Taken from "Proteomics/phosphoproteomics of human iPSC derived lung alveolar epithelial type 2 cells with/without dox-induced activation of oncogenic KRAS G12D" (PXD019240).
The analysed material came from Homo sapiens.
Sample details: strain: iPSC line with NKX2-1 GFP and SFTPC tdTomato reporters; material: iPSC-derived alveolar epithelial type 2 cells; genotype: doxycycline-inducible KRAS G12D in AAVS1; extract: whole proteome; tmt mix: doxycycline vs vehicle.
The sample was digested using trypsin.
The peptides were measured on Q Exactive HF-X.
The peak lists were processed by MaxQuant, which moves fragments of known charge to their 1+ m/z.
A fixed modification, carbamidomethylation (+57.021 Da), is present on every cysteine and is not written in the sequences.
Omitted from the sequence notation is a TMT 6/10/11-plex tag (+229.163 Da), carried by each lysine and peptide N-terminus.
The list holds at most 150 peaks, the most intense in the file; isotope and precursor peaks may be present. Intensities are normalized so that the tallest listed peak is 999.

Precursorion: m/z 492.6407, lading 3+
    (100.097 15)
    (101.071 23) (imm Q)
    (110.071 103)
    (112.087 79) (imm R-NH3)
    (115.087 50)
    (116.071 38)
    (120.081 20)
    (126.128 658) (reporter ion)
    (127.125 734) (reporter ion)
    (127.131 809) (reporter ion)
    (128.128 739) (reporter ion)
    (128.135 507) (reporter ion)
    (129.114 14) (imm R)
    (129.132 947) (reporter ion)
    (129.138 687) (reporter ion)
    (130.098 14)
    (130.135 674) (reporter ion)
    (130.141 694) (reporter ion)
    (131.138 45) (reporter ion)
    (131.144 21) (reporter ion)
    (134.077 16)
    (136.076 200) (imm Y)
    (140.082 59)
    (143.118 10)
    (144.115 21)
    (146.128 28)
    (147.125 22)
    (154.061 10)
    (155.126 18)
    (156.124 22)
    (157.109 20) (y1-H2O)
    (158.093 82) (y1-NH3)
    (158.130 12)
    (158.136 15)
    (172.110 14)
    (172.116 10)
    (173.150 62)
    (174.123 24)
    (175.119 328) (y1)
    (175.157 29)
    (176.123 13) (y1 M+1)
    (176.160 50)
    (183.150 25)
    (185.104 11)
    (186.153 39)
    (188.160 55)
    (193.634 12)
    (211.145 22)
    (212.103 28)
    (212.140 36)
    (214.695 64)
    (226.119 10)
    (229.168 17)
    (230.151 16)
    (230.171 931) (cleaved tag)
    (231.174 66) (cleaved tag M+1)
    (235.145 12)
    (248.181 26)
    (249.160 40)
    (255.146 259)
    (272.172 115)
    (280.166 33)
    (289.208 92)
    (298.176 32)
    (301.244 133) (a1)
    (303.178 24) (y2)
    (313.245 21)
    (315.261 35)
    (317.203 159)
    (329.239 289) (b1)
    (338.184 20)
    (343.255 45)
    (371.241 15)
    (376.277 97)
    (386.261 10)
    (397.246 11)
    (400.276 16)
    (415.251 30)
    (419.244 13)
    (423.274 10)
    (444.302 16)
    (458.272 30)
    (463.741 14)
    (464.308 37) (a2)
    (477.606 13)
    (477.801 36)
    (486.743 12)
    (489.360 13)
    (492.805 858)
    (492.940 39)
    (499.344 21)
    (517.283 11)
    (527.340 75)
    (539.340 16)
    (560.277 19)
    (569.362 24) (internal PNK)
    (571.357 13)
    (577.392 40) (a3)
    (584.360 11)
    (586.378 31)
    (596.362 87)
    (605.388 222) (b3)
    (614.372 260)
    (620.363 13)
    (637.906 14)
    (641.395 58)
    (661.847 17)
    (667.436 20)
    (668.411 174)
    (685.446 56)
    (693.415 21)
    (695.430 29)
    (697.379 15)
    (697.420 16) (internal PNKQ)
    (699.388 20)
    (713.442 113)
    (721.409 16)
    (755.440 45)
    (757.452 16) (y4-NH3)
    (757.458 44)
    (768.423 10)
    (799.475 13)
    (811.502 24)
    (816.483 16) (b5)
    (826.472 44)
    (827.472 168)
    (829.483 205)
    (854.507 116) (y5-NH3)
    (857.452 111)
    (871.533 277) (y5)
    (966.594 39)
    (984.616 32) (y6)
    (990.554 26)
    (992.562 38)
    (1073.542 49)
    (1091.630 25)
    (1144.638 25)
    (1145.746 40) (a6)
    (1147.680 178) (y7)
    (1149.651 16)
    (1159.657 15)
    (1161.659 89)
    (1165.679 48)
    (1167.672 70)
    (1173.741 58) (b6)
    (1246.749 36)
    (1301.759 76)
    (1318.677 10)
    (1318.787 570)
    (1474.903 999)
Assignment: VYLPNKQR
How sure: 98%
Alternative assignments: none
Formula: C62[13C]8H116N16[15N]2O16; Calculated mass: 1474.9026 Da; Cleavages seen: 6 of 7; Neutral mass: 1474.900 Da